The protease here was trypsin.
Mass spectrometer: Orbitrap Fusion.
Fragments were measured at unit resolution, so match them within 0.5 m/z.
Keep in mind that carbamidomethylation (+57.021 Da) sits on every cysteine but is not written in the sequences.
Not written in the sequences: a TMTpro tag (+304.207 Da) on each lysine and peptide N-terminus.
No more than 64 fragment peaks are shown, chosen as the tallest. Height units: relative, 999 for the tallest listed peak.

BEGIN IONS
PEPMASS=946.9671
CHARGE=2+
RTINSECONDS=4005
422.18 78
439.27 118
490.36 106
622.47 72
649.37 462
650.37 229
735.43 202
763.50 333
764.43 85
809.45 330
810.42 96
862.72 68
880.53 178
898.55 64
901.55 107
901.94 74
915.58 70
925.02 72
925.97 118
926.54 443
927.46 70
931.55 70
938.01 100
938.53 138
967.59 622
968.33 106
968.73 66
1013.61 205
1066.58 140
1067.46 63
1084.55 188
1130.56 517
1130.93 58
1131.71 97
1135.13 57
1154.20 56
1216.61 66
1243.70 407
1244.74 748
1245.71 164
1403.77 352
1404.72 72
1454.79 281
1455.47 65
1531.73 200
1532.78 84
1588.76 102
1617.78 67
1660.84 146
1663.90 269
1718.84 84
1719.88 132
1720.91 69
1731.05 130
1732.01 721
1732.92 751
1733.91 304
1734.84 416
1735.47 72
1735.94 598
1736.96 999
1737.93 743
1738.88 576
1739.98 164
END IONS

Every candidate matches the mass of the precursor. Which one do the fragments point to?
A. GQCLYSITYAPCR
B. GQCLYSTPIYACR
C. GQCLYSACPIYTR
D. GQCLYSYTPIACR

Candidate C.

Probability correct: 99%
Assignments:
439.27 → y3
649.37 → y5
809.45 → y6
880.53 → y7
967.59 → y8
1130.56 → y9
1243.70 → y10
1403.77 → y11
1531.73 → y12
490.36 → b2
650.37 → b3
763.50 → b4
926.54 → b5
1013.61 → b6
1084.55 → b7
1244.74 → b8
1454.79 → b10
1617.78 → b11
1718.84 → b12
422.18 → y3-NH3
1066.58 → b7-H2O
735.43 → a4
898.55 → a5
1216.61 → a8
938.01 → precursor-H2O++
764.43 → b4 iso1
810.42 → y6 iso1
927.46 → b5 iso1
1067.46 → b7-H2O iso1
1245.71 → b8 iso1
1404.72 → y11 iso1
1532.78 → y12 iso1